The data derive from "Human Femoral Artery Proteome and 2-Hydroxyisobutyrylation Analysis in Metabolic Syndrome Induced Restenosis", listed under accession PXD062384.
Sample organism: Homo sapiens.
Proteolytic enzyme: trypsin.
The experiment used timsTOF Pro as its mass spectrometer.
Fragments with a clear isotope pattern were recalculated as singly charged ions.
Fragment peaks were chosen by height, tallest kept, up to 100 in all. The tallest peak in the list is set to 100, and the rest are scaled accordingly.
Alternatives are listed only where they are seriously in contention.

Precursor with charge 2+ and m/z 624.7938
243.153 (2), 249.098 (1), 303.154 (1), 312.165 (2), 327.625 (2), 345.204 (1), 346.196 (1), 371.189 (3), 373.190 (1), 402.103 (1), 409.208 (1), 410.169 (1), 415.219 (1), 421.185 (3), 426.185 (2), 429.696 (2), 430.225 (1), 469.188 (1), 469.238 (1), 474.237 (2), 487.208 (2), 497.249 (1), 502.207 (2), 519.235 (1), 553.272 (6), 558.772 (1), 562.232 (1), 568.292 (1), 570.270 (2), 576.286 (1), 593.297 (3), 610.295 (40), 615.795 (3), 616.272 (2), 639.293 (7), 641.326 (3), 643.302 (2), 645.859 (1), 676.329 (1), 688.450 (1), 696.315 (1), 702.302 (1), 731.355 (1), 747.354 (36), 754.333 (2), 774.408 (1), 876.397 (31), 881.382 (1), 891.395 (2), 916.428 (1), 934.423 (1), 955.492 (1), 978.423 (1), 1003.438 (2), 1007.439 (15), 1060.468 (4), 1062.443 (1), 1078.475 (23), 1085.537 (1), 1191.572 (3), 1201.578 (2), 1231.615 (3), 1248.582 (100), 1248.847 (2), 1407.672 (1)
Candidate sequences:
1. GLAMEHGGSYAR - firm
Mods: none; Monoisotopic mass: 1247.5717 Da; Precursor error: +1.1 ppm; Matched intensity: 77%; Bond coverage: 7 of 11; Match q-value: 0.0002; Neutral mass: 1247.573 Da; Stretches of unproven order: G1-L2, G8-Y10, A11-R12
Peak assignments:
mz,ion
373.190,b4
429.696,y8-H2O^2
469.188,internal AMEH
553.272,y5
610.295,y6
615.795,precursor-H2O^2
639.293,b6
696.315,b7
747.354,y7
876.397,y8
1003.438,b10
1007.439,y9
1060.468,y10-H2O
1078.475,y10
1248.582,precursor